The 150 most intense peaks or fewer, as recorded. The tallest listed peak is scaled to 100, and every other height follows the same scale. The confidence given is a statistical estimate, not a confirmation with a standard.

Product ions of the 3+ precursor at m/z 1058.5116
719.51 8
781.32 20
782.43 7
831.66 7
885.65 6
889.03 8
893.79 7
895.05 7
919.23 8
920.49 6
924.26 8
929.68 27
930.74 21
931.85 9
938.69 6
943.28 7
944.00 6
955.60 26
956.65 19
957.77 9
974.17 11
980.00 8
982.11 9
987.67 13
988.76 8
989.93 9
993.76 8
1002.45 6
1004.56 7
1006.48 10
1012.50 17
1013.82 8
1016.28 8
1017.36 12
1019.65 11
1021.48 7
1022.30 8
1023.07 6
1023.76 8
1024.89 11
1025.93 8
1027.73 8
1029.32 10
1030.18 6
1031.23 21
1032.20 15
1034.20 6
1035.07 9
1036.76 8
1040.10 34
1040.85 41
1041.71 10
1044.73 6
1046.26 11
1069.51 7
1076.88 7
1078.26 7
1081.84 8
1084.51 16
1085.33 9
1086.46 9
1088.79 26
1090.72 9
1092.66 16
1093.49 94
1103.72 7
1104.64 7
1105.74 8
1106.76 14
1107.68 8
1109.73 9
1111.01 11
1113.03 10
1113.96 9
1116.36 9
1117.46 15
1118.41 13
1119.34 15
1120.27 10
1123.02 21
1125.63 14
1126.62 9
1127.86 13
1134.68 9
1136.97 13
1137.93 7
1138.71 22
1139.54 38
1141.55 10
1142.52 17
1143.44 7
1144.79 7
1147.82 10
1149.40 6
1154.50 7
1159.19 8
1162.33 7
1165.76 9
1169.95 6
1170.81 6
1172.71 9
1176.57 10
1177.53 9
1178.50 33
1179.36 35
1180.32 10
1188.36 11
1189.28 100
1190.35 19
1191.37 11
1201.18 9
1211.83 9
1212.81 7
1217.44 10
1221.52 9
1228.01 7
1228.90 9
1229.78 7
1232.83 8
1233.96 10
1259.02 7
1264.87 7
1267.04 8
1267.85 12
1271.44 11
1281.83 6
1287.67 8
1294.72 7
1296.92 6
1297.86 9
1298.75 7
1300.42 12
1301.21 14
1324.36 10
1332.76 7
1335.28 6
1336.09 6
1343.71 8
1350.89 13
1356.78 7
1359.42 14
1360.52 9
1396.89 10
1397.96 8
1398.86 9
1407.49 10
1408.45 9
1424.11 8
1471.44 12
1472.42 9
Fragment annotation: y6 at 719.51, y16^2+ at 889.03, b9 at 955.60, b9 13C at 956.65, y18^2+ at 974.17, b10-H2O at 1093.49, y20^2+ at 1109.73, y10 at 1172.71, y23^2+ at 1267.04, y11 at 1287.67, b24^2+ at 1301.21, y25^2+ at 1359.42, b13 at 1396.89, b13 13C at 1397.96
Putative peptide: TIIQAISDLRDAVDGDSDDDQPIM(ox)VLQGR selected as M+1 (0.25)

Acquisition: The origin of the sample is Chlamydomonas reinhardtii. Experimental condition: run type: fraction series; strain: UTEX 2337 (cell wall-less); material: whole cells; extract: nuclear extract (CelLytic PN kit); method: size exclusion fractionation (BioSep-SEC-s4000), Orbitrap Fusion; fraction: 34. The digesting enzyme was trypsin. Fragment masses are of low resolution, good to about 0.5 m/z.